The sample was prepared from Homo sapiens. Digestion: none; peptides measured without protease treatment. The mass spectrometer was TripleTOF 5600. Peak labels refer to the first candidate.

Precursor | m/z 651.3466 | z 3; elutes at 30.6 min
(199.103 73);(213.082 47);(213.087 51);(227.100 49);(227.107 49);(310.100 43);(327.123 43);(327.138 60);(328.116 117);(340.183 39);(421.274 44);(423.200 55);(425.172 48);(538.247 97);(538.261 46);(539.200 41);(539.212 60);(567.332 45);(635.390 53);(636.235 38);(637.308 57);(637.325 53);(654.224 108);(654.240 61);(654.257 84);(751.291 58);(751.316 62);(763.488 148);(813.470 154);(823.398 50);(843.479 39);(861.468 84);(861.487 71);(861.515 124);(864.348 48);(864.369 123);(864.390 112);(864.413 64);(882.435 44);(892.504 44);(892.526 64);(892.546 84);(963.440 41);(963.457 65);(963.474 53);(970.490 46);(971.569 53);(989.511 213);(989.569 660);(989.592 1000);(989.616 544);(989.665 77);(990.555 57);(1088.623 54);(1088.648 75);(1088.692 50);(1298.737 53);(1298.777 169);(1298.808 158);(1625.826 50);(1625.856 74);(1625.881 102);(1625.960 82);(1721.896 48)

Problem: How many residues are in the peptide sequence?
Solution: It has 17 residues.

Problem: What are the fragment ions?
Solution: 763.488 = y6 | 892.526 = y7 +E | 989.569 = y8 +P | 1088.648 = y9 +V | 1298.777 = y11 +PL | 1625.881 = y14 +PDD | 813.470 = y14^2 | 213.087 = b2 +DP | 327.123 = b3 +N | 539.212 = b5 +PD | 654.240 = b6 +D | 751.291 = b7 +P | 864.369 = b8 +L | 963.440 = b9 +V | 971.569 = y8-H2O | 1721.896 = y15-H2O | 861.468 = y15-H2O^2 | 310.100 = b3-NH3 | 636.235 = b6-H2O | 1625.826 = b15-NH3 | 328.116 = int(PDD) | 340.183 = int(PEI) | 425.172 = int(PDDP) | 538.247 = int(PDDPL) | 567.332 = int(PEIAR) | 637.325 = int(PDDPLV)

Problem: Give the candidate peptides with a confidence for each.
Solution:
* DPNPDDPLVPEIARIYK (almost certain)

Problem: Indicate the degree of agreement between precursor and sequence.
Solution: Taking 651.3423 as the calculated m/z, the error equals +6.6 ppm.

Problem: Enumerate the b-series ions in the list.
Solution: b2, b3, b5, b6, b7, b8 and b9.